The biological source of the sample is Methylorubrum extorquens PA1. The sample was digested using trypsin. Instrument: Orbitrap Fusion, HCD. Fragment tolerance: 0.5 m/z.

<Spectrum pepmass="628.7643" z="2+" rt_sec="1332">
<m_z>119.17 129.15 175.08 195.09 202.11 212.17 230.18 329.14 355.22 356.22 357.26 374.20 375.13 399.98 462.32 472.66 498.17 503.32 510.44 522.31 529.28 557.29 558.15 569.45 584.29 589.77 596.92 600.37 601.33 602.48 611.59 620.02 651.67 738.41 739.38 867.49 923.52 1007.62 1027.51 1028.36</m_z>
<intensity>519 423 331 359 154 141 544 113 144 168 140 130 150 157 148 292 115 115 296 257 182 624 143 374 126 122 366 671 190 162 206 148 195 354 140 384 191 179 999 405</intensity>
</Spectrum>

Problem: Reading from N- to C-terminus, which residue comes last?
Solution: The residue is arginine (R).

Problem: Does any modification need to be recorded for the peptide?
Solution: Yes - carbamidomethylation on C3.

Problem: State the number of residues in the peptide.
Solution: 10 residues in total.

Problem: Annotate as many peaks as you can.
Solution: y(1)+ +R (175.08); y(3)+ +AE (375.13); y(4)+ +F (522.31); y(6)+ +SE (738.41); y(7)+ +E (867.49); y(8)+ +C(cam) (1027.51); b(2)+ +TQ (230.18); b(2)-H2O+ (212.17); a(2)+ (202.11); p-H2O++ (620.02); y(6)+ iso1 (739.38); y(8)+ iso1 (1028.36)

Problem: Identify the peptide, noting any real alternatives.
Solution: {"TQC(cam)ESEFAER": "almost certain, 99%"}

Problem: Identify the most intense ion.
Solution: The signal at m/z 1027.51 corresponds to y(8)+, namely the last 8 residues (CESEFAER), charge 1+.

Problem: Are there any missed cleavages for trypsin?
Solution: None were missed.

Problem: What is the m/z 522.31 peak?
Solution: The peak at m/z 522.31 is assigned to y(4)+, which represents the last 4 residues (FAER), charge 1+.

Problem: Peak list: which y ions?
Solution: y1, y3, y4, y6, y7 and y8.